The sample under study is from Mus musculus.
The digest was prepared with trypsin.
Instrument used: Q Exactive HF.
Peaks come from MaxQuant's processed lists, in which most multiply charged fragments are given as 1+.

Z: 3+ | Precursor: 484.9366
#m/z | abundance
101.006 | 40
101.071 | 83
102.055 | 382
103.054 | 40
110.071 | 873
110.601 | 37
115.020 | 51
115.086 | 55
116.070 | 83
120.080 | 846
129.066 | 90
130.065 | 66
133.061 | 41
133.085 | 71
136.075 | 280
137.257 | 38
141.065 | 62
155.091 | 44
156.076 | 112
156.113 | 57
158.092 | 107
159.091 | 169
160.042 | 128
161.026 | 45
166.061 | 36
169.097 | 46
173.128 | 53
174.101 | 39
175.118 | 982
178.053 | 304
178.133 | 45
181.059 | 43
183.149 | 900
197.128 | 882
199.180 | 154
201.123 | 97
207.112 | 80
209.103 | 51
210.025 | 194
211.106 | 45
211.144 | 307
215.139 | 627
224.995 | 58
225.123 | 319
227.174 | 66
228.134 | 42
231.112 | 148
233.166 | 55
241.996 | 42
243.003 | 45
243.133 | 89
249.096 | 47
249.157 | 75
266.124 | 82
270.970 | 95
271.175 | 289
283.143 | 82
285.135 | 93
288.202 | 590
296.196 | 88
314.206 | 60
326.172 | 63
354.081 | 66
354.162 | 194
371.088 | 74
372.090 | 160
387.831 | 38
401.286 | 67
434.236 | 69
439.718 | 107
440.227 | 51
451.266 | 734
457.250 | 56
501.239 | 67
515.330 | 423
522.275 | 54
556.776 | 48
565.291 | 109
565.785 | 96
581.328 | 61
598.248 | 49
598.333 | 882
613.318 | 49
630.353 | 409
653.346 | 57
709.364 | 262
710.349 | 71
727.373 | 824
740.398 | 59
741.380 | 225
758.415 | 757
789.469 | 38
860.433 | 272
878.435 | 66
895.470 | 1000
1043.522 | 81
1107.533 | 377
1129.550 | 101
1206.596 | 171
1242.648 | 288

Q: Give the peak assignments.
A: 175.118 [y(1)], 288.202 [y(2)], 401.286 [y(3)], 515.330 [y(4)], 630.353 [y(5)], 758.415 [y(6)], 895.470 [y(7)], 565.291 [y(9)++], 1242.648 [y(10)], 211.144 [b(2)], 158.092 [y(1)-NH3], 271.175 [y(2)-NH3], 740.398 [y(6)-H2O], 741.380 [y(6)-NH3], 878.435 [y(7)-NH3], 556.776 [y(9)-NH3++], 183.149 [a(2)], 173.128 [internal LS-CO], 199.180 [internal LL-CO], 201.123 [internal LS], 227.174 [internal LL], 228.134 [internal NI], 266.124 [internal HQ], 285.135 [internal FH], 296.196 [internal LLS-H2O], 314.206 [internal LLS], 101.071 [Q immonium], 110.071 [H immonium], 120.080 [F immonium]

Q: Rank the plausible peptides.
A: {"PLLSFHQDNILR": "99%"}

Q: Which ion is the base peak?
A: Peak at m/z 895.470, assigned y(7): the last 7 residues (HQDNILR), charge 1+.

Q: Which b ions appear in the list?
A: b2.

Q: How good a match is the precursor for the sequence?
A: The theoretical value, m/z 484.9368, yields a relative error of -0.4 ppm.